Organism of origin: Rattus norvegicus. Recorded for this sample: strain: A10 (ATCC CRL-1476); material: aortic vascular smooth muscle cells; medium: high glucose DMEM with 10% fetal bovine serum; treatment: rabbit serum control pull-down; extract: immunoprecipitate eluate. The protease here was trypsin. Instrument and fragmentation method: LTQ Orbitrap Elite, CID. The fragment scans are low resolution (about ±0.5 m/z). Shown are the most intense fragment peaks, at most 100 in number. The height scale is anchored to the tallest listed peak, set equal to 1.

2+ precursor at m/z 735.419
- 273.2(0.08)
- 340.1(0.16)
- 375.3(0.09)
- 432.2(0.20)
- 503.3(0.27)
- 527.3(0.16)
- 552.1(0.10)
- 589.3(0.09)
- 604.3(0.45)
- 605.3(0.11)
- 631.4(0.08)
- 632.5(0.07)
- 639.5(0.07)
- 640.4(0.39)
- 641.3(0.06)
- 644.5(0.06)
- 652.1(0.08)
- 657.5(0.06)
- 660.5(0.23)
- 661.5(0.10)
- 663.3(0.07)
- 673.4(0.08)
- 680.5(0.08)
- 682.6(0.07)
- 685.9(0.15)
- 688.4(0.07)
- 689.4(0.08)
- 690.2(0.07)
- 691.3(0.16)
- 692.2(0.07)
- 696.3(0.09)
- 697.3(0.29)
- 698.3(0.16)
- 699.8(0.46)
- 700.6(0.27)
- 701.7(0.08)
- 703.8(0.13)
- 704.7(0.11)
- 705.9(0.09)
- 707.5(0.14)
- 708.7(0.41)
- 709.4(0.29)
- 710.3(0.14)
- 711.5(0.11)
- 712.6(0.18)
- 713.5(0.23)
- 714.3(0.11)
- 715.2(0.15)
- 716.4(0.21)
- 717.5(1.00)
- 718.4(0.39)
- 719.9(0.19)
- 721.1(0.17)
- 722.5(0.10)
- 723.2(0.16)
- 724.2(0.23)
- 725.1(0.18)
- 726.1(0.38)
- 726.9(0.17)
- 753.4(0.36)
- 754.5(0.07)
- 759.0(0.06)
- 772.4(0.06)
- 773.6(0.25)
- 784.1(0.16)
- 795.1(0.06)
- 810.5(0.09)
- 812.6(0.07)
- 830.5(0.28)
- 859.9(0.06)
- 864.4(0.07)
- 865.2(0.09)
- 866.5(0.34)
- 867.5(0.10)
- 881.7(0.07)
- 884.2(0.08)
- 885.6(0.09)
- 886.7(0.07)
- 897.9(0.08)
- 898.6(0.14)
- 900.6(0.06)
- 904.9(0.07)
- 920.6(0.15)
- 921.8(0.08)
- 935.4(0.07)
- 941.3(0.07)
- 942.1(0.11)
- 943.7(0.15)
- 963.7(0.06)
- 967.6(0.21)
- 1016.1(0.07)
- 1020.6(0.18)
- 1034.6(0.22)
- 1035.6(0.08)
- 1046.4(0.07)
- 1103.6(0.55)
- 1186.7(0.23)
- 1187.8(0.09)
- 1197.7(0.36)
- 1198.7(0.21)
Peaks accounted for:
* 432.2 = y3
* 503.3 = y4
* 527.3 = b4
* 604.3 = y5
* 605.3 = y5 13C
* 640.4 = b5
* 641.3 = b5 13C
* 717.5 = y6
* 718.4 = y6 13C
* 726.1 = parent-18(2+)
* 753.4 = b6
* 754.5 = b6 13C
* 812.6 = y7-18
* 830.5 = y7
* 866.5 = b7
* 867.5 = b7 13C
* 943.7 = y8
* 967.6 = b8
* 1020.6 = b9-18
* 1186.7 = y10
* 1187.8 = y10 13C
Suggested sequence: (+57.02)-IINELILTAQER
Confidence: medium
Neutral mass: 1468.823 Da